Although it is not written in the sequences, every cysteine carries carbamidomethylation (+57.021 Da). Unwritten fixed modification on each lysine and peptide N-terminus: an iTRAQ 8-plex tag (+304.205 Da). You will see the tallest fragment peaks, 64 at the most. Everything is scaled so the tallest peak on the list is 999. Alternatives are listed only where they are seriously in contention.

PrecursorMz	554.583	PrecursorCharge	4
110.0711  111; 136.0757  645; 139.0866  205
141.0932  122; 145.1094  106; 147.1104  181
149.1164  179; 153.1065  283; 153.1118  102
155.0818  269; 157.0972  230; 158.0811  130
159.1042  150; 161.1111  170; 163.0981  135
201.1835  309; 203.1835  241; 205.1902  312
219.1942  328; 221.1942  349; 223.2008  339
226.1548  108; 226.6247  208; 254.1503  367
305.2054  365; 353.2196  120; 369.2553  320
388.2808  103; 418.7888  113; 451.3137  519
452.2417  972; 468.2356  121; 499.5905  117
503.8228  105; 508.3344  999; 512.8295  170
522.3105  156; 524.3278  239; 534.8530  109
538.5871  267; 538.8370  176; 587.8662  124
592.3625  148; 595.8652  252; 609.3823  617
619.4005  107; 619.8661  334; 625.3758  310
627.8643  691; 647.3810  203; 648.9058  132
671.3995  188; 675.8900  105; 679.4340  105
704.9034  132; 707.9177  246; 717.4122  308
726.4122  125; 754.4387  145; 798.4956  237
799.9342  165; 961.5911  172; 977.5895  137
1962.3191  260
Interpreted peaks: y1 +K (451.31) | y2 +G (508.33) | y3 +T (609.38) | y7 (977.59) | y10²⁺ +SVK (798.50) | b1 +M(ox) (452.24) | b6²⁺ (619.87) | b8²⁺ +P(ox)G (704.90) | b9²⁺ +V (754.44) | y3-NH3 (592.36) | precursor-CH4SO⁴⁺ (538.59) | int. SVK (619.40) | whole tag (305.21) | precursor-CH4SO⁴⁺ isotope (538.84)
Putative IDs:
#1 M(ox)PASVKP(ox)GVVTGK - about even, 55%
#2 M(ox)P(ox)ASVKPGVVTGK - about even, 45%
Positional isomers that this scan does not fully resolve.

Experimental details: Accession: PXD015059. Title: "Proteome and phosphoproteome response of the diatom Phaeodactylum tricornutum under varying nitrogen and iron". Sample: Phaeodactylum tricornutum. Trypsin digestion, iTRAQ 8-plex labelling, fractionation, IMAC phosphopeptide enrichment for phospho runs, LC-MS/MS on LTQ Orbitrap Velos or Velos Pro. The sample: material: cells; fraction: fraction 1. Measurements were performed with LTQ Orbitrap Velos as the instrument.